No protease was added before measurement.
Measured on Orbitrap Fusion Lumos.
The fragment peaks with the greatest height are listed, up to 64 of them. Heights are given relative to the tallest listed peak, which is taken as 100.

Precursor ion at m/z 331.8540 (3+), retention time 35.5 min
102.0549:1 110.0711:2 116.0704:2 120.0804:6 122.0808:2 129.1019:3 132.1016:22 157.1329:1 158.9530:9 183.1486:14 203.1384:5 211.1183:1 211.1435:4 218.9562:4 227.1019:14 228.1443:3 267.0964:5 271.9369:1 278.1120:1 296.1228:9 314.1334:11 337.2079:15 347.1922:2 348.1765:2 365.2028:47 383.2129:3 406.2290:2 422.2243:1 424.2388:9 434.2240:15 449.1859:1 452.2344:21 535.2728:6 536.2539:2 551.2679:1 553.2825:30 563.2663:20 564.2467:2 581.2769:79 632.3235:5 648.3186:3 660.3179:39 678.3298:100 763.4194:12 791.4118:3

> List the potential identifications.
RAHSEPLAL
ID confidence: very high, 99%

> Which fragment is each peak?
102.0549 is Imm-E; 110.0711 is Imm-H; 132.1016 is y1; 183.1486 is PL-CO internal; 203.1384 is y2; 211.1183 is b2-NH3; 211.1435 is PL internal; 227.1019 is EP internal; 228.1443 is b2; 296.1228 is SEP-H2O internal; 314.1334 is SEP internal; 337.2079 is a3; 347.1922 is b3-H2O; 348.1765 is b3-NH3; 365.2028 is b3; 424.2388 is a4; 434.2240 is b4-H2O; 452.2344 is b4; 553.2825 is a5; 563.2663 is b5-H2O; 564.2467 is b5-NH3; 581.2769 is b5; 660.3179 is b6-H2O; 678.3298 is b6; 763.4194 is a7; 791.4118 is b7